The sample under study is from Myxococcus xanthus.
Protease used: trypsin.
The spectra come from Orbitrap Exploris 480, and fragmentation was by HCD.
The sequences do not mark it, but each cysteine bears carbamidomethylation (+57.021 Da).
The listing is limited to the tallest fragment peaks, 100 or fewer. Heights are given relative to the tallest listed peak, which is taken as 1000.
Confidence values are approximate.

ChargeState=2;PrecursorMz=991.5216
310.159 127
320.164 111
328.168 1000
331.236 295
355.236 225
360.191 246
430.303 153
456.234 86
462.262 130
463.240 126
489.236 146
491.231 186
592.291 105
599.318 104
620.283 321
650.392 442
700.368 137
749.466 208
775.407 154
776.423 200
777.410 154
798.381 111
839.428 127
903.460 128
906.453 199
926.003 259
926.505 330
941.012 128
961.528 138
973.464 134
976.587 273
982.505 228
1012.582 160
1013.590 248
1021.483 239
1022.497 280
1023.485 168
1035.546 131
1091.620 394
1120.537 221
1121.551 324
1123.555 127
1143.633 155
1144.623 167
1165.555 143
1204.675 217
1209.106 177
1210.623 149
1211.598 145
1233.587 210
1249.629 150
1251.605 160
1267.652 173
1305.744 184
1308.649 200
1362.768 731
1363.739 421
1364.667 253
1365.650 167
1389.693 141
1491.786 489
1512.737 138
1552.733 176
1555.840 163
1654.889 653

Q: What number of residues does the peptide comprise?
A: Number of residues: 18.

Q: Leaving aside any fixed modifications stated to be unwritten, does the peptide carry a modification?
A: No, none to report.

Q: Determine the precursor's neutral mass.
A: In daltons, 1981.029, from (m/z − 1.00728) × 2.

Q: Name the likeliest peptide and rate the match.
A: MPVYEGTLDNIVGYVIAK
How sure: 99%

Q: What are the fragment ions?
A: 331.236 y3+ | 430.303 y4+ | 650.392 y6+ | 749.466 y7+ | 976.587 y9+ | 1091.620 y10+ | 1204.675 y11+ | 1305.744 y12+ | 1362.768 y13+ | 1491.786 y14+ | 1654.889 y15+ | 926.003 y17++ | 328.168 b3+ | 491.231 b4+ | 620.283 b5+ | 1233.587 b11+ | 1389.693 b13+ | 1552.733 b14+ | 310.159 b3-H2O+ | 463.240 a4+ | 982.505 parent-H2O++ | 320.164 VGY internal | 360.191 PVY internal | 489.236 PVYE internal | 926.505 y17++ iso1

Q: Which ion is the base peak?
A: The peak at m/z 328.168 is assigned to b3+, which represents the first 3 residues (MPV), charge 1+.

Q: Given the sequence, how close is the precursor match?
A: By calculation the m/z is 991.5188, which means an error of +2.8 ppm.

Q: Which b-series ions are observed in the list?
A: b3, b4, b5, b11, b13 and b14.

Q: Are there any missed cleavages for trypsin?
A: No, none.